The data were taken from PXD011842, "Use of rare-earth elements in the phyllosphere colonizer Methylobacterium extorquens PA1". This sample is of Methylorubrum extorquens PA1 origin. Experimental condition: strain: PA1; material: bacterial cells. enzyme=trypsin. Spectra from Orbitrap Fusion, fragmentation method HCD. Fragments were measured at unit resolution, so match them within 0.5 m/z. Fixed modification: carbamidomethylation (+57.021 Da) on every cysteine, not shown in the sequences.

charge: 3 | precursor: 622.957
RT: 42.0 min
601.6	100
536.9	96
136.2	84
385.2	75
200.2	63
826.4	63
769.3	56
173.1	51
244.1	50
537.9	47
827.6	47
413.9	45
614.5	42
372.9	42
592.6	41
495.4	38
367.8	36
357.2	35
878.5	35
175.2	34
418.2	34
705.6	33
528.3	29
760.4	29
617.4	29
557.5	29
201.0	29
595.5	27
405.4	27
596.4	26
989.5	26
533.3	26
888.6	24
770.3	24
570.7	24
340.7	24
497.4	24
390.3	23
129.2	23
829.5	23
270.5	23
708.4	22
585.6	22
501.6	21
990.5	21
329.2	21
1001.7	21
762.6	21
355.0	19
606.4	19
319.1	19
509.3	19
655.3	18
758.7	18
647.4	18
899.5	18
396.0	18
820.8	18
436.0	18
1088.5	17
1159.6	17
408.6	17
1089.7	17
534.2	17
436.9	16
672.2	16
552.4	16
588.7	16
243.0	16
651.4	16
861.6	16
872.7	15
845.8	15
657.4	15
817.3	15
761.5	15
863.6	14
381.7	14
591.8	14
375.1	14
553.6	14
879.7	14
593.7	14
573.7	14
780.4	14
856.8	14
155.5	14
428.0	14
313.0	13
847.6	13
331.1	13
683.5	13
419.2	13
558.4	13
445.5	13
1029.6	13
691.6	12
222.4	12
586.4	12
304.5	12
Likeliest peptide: NLDDHIAVYGPDNHMR
Confidence: 0.99
Modified residues: none
Formula: C79H119N25O26S
Theoretical neutral mass: 1865.8479 Da
Bond coverage: 8 of 15
Annotation: 136.2 is Y immonium, 175.2 is y1, 200.2 is a2, 355.0 is b6++, 385.2 is y6++, 390.3 is b7++, 413.9 is y7++, 495.4 is y8++, 672.2 is y5, 705.6 is y12++, 708.4 is b6, 769.3 is y6, 770.3 is y6 M+1, 826.4 is y7, 878.5 is b8, 989.5 is y8, 990.5 is y8 M+1, 1088.5 is y9, 1159.6 is y10